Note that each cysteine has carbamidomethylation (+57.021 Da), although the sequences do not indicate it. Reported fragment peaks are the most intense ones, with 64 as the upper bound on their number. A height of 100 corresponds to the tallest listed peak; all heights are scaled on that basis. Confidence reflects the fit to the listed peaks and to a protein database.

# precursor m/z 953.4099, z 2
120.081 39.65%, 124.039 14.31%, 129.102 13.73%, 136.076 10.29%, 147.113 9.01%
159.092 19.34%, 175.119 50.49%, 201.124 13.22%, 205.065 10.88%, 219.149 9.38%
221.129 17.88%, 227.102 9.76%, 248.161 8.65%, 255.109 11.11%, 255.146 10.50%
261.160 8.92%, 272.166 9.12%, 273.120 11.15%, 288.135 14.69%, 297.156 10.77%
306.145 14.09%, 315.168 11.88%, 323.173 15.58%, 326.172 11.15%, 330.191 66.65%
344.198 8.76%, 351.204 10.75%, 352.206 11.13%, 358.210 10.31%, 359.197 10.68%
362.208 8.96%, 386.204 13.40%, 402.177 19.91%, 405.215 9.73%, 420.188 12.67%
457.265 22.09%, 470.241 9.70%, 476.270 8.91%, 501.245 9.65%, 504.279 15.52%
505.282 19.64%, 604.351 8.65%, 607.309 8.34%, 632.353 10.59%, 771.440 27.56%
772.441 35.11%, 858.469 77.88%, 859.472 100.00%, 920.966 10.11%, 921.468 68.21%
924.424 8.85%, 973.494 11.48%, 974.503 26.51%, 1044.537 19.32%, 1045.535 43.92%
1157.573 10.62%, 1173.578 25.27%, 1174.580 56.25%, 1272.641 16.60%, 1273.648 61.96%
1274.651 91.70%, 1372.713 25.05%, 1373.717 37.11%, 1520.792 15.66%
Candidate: GM[+15.9949]WTM[+15.9949]TELMADMVETK 0.75; alternatively GMWTM[+15.9949]TELM[+15.9949]ADMVETK 0.10
The site of the modification is ambiguous.
Measured neutral mass: 1904.805 Da
Fragment matches (first sequence): 147.113 y1 | 248.161 y2 | 476.270 y4 | 607.309 y5 | 924.424 y8 | 205.065 b2 | 129.102 y1-H2O | 359.197 y3-H2O | 159.092 imm(W)

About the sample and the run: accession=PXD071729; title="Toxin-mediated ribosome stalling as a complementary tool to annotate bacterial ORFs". The sample under study is from Mycobacterium tuberculosis H37Rv. Protease used: trypsin. Which instrument? Orbitrap Eclipse.